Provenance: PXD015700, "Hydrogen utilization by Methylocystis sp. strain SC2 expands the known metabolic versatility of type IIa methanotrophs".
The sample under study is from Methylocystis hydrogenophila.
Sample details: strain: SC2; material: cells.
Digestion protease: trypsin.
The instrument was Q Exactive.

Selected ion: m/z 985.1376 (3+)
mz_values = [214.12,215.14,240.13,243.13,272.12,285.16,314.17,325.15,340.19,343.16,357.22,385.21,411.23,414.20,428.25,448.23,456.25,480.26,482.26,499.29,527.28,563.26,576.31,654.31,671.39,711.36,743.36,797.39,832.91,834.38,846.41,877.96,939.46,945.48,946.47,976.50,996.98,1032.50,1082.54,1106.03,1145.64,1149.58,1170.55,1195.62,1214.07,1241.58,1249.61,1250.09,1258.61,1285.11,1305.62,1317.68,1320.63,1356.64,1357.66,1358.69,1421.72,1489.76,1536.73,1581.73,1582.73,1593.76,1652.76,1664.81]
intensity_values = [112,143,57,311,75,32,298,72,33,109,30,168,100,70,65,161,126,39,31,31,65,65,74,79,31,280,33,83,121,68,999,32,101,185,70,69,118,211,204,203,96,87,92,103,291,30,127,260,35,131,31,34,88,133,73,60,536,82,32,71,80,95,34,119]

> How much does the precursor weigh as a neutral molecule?
2952.391 Da, where the mass equals 3 times (m/z − 1.00728).

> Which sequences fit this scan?
1. LEAAAASEFADNVAGDPEIHVPSVDWSR (confidence 99%)

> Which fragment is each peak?
- 214.12: internal-NV
- 215.14: a2
- 243.13: b2
- 272.12: internal-EAA
- 285.16: internal-NVA
- 314.17: b3
- 340.19: internal-PEI
- 343.16: internal-EAAA
- 357.22: a4
- 385.21: b4
- 428.25: a5
- 448.23: y3
- 456.25: b5
- 499.29: a6
- 527.28: b6
- 563.26: y4
- 576.31: internal-PEIHV
- 711.36: y12(2+)
- 743.36: b8
- 797.39: y14(2+)
- 832.91: y15(2+)
- 846.41: y7
- 939.46: y17(2+)
- 945.48: y8
- 996.98: y18(2+)
- 1032.50: y19(2+)
- 1082.54: y9
- 1106.03: y20(2+)
- 1170.55: y21(2+)
- 1195.62: y10
- 1214.07: y22(2+)
- 1285.11: y24(2+)
- 1320.63: y25(2+)
- 1421.72: y12
- 1536.73: y13
- 1593.76: y14
- 1664.81: y15

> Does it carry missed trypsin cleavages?
No missed cleavages.

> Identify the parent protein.
2-polyprenylphenol 6-hydroxylase (ubiB, A0A3G8M8Z3, Methylocystis rosea), residues 209 to 236.

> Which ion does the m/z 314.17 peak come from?
The peak at m/z 314.17 is assigned to b3, which represents the first 3 residues (LEA), charge 1+.